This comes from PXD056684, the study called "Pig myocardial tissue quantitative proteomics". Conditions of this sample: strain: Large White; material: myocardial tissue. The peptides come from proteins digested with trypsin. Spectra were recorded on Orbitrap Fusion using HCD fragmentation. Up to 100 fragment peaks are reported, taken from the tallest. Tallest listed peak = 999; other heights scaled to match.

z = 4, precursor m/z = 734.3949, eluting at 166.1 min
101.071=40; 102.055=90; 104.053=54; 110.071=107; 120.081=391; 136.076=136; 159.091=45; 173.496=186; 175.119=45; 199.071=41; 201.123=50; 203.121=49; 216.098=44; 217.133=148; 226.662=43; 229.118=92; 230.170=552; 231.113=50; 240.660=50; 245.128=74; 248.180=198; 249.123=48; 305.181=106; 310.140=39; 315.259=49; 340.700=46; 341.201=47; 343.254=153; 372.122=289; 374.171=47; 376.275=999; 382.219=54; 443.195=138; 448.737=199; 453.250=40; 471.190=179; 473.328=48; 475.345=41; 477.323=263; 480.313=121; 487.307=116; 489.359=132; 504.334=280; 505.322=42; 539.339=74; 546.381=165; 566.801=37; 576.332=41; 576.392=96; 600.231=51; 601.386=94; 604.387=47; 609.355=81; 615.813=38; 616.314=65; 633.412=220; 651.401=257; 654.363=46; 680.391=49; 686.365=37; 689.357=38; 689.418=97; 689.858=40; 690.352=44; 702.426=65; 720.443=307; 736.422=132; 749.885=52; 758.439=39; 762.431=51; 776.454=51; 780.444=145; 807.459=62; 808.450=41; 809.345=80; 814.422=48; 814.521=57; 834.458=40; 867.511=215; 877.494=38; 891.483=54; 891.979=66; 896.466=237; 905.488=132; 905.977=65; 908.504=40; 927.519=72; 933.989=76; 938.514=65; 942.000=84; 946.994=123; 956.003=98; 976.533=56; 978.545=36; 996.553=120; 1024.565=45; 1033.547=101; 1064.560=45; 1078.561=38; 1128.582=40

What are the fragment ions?
101.071 is imm. Q; 102.055 is imm. E; 110.071 is imm. H; 120.081 is imm. F; 136.076 is imm. Y; 159.091 is imm. W; 217.133 is internal-PF-CO; 230.170 is intact tag; 240.660 is b2^2; 245.128 is internal-PF; 305.181 is b3^2; 315.259 is a1; 340.700 is b4^2; 343.254 is b1; 374.171 is internal-PFE; 376.275 is y1; 382.219 is b5-H2O^2; 448.737 is b6^2; 480.313 is b2; 487.307 is y2-NH3; 504.334 is y2; 609.355 is b3; 651.401 is y3; 680.391 is b4; 749.885 is b10^2; 762.431 is y4-H2O; 780.444 is y4; 896.466 is b6; 927.519 is y5; 938.514 is y13^2; 946.994 is b14-H2O^2; 956.003 is b14^2; 1024.565 is y6

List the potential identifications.
(tmt)-LHEATDYPWRPTLTPFEFQK(tmt) [99%]

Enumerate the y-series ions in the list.
y1, y2, y3, y4, y5, y6 and y13.

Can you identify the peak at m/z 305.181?
The signal at m/z 305.181 is annotated b3^2: the first 3 residues (LHE), charge 2+.